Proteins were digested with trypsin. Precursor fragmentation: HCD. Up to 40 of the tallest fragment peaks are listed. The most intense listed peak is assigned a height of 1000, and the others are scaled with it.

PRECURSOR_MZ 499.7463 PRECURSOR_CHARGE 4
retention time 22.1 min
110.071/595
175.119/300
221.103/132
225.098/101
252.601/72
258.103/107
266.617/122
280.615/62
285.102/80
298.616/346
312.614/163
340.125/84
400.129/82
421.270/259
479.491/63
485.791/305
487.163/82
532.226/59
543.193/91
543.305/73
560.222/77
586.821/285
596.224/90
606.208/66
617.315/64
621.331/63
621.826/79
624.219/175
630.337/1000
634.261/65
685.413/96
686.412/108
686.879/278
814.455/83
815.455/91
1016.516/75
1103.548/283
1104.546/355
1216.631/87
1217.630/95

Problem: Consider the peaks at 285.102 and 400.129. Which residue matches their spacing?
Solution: The peaks are 115.027 apart, matching aspartate (D) with residue mass 115.027.

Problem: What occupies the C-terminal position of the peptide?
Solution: R, arginine.

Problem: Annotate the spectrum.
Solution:
175.119  y1 +R
421.270  y4 2+ +PK[+304.2071]H
485.791  y5 2+ +E
543.305  y6 2+ +D
586.821  y7 2+ +S
630.337  y8 2+ +S
686.879  y9 2+ +L
285.102  b2 +M[+15.9949]H
400.129  b3 +D
487.163  b4 +S
624.219  b5 +H
312.614  b5 2+
621.331  y8-H2O 2+
621.826  y8-NH3 2+
221.103  b2-CH4SO
560.222  b5-CH4SO
606.208  b5-H2O
596.224  a5
225.098  internal SH
340.125  internal HDS
110.071  imm. H

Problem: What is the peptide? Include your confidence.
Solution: M[+15.9949]HDSHLSSDEPK[+304.2071]HR
Assignment confidence: high, 99%